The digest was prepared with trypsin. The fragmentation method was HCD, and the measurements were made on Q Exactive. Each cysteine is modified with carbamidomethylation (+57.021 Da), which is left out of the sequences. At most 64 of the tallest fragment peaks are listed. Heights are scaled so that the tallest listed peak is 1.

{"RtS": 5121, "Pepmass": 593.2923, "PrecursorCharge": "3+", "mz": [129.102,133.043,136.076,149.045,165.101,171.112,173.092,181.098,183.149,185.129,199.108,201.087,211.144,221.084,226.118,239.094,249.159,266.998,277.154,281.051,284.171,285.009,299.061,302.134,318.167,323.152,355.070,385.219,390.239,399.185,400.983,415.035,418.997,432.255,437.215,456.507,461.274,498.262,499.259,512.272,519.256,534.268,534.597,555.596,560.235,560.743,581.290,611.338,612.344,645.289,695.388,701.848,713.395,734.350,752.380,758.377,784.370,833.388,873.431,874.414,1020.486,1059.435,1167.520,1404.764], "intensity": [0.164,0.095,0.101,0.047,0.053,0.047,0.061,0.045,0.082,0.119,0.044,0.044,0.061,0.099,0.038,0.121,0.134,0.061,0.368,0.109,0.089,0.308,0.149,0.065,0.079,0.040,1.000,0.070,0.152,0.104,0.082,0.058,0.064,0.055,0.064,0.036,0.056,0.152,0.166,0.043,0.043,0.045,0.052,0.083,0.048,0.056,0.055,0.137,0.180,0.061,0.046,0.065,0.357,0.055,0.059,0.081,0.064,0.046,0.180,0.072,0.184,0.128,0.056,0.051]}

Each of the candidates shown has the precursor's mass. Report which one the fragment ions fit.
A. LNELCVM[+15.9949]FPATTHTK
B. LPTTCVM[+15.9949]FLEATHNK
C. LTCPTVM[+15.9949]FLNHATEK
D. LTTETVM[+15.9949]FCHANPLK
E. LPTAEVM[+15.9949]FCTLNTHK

Chosen: E (LPTAEVM[+15.9949]FCTLNTHK). Compare the matched b and y ions: 1 for A, 3 for B, 0 for C, 0 for D and 14 for E.

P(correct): 99%
Peak labels: 129.102 y1-18; 133.043 C(cam) immonium; 183.149 a2; 211.144 b2; 284.171 y2; 302.134 int. TAE; 385.219 y3; 399.185 int. PTAE; 437.215 y7^2+; 499.259 y4; 512.272 b5; 555.596 y14^3+; 611.338 b6; 612.344 y5; 645.289 int. PTAEVM[+15.9949]; 695.388 y6-18; 713.395 y6; 758.377 b7; 784.370 y13^2+; 873.431 y7; 1020.486 y8; 1167.520 y9